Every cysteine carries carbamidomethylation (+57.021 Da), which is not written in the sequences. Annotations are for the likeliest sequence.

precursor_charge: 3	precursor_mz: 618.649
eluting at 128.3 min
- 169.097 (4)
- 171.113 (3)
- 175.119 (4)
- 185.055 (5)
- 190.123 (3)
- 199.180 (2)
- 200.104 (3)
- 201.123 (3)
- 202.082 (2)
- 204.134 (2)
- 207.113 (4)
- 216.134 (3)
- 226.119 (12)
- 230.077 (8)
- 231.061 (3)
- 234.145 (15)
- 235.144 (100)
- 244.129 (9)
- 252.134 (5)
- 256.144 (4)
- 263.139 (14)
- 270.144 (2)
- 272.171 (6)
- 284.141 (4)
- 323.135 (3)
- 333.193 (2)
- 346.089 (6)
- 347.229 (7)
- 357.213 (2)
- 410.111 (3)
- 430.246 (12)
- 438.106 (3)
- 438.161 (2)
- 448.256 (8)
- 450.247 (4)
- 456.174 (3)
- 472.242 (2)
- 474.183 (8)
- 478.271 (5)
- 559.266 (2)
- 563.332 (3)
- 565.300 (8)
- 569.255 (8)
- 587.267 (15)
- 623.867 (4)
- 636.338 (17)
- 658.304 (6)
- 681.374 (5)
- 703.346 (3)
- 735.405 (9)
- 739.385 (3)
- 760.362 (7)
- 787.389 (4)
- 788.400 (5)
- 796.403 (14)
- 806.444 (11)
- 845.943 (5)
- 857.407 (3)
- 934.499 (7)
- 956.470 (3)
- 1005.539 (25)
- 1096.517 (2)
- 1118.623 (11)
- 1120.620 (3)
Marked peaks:
171.113,internal-AV
200.104,internal-AQ
201.123,internal-LS
216.134,y2-H2O
231.061,internal-N[Deamidated]D
234.145,y2
235.144,a2
244.129,internal-DK
263.139,b2
346.089,internal-N[Deamidated]DD
347.229,y3
357.213,internal-DKI
472.242,internal-DDKI
474.183,internal-N[Deamidated]DDK
478.271,y4
565.300,y5
623.867,y12++
636.338,y6
681.374,y13++
735.405,y7
796.403,y15++
806.444,y8
845.943,y16++
934.499,y9
1005.539,y10
1118.623,y11
Rank 1: YVN[Deamidated]DDKIAQAVASMLSK, high, 90%
Theoretical neutral mass: 1852.9241 Da | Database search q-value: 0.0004 | Protein: Oligopeptide/dipeptide ABC transporter, periplasmic substrate-binding protein (SPO3774, Q5LLZ1) | Location: 366-382

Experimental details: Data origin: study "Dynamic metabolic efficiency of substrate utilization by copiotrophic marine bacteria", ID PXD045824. Species listed for the study: Alteromonas macleodii and Ruegeria pomeroyi DSS-3. Recorded for this sample: strain: DSS-3; material: cells; medium: acetate. Enzyme used for proteolysis: trypsin. Instrument for these spectra: Orbitrap Fusion.